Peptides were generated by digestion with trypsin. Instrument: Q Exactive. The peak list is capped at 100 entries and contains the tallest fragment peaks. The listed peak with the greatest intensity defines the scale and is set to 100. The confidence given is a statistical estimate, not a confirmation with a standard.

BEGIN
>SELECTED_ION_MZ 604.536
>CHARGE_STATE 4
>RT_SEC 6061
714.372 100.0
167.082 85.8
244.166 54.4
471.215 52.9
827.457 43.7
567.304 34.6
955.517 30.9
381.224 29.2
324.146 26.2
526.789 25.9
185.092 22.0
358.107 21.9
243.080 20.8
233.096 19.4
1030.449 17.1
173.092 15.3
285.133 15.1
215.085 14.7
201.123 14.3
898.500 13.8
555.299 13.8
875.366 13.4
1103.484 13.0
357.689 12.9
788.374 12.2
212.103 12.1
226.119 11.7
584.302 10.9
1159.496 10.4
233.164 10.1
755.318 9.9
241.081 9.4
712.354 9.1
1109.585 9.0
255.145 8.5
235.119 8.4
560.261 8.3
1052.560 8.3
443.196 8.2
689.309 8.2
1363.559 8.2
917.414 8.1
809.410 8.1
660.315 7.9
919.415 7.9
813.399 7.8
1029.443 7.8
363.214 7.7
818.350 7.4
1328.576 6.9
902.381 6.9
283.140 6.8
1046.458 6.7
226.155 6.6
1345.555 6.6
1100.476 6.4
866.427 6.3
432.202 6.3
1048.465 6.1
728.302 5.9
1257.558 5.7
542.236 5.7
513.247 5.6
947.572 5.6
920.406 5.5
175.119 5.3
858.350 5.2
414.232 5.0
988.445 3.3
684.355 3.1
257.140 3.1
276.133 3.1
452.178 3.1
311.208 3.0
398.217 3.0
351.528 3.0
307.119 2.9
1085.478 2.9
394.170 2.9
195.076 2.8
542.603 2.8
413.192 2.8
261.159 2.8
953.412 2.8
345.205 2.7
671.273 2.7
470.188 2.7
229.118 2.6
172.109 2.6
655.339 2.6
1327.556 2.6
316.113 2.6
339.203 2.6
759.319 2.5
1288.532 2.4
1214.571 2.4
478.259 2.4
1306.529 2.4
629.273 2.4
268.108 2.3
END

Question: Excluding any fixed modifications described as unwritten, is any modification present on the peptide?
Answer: No modification to report.

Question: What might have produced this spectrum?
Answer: EMDLFHFQEEGPGAIFWHPK - 99%

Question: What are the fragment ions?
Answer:
- internal DL-28, 201.123
- internal GPG, 212.103
- internal PGA, 226.119
- y2-18, 226.155
- internal DL, 229.118
- a2, 233.096
- internal LF-28, 233.164
- internal HP, 235.119
- b2-18, 243.080
- y2, 244.166
- internal FH-28, 257.140
- internal LF, 261.159
- internal FQ, 276.133
- internal GPGA, 283.140
- internal FH, 285.133
- internal EEG, 316.113
- internal WH, 324.146
- internal PGAI, 339.203
- y9^3, 351.528
- y5^2, 357.689
- b3-18, 358.107
- y3-18, 363.214
- y3, 381.224
- internal LFH, 398.217
- internal HFQ, 413.192
- y6^2, 414.232
- internal FHF, 432.202
- internal FWH, 471.215
- y8^2, 478.259
- internal DLFH, 513.247
- y9^2, 526.789
- internal HFQE, 542.236
- y10^2, 555.299
- internal FHFQ, 560.261
- y4, 567.304
- internal IFWH, 584.302
- y5, 714.372
- b6-18, 755.318
- b13^2, 759.319
- y14-17^2, 813.399
- y6, 827.457
- y7, 898.500
- b7-18, 902.381
- b7, 920.406
- y8, 955.517
- b8-18, 1030.449
- b8, 1048.465
- y9, 1052.560
- y10, 1109.585
- b9-18, 1159.496
- b10-18, 1288.532
- b10, 1306.529
- b11-18, 1345.555
- b11, 1363.559

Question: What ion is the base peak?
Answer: m/z 714.372 = y5; the last 5 residues (FWHPK), charge 1+.

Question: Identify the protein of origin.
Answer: Threonine--tRNA ligase (thrS, A0A9W6GVY8, Methylocystis echinoides), residues 250 to 269; the same sequence is also encoded elsewhere (other genes: 1).

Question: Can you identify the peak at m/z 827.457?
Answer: The annotation at m/z 827.457 is y6, which stands for the last 6 residues (IFWHPK), charge 1+.